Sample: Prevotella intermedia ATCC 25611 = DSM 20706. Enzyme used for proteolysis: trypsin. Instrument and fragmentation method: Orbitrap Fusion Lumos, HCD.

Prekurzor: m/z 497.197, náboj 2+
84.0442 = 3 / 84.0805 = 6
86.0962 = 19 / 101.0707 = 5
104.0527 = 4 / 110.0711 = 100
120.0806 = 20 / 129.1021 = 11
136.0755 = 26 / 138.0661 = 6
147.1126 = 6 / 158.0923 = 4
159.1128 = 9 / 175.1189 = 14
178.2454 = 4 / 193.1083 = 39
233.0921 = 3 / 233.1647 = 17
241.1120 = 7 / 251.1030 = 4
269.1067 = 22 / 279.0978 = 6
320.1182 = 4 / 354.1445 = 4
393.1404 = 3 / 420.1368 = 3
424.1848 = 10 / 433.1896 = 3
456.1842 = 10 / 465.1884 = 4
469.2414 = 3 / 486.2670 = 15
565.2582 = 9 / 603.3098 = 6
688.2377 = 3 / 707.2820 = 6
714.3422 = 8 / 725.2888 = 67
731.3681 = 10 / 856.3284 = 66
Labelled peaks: y1 = 175.1189 | y4 = 565.2582 | y5 = 725.2888 | y6 = 856.3284 | b2 = 269.1067 | b5 = 688.2377 | y1-NH3 = 158.0923 | a2 = 241.1120 | internal C[Carbamidomethyl]MQ = 420.1368 | imm. Q-NH3 = 84.0442 | imm. Q = 101.0707 | imm. M = 104.0527 | imm. H = 110.0711
Suggested sequence: HMC[Carbamidomethyl]MQMR - very high, 99%
Calculated mass: 992.3813 Da; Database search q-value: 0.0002; Taxon: Prevotella intermedia; Measured neutral mass: 992.379 Da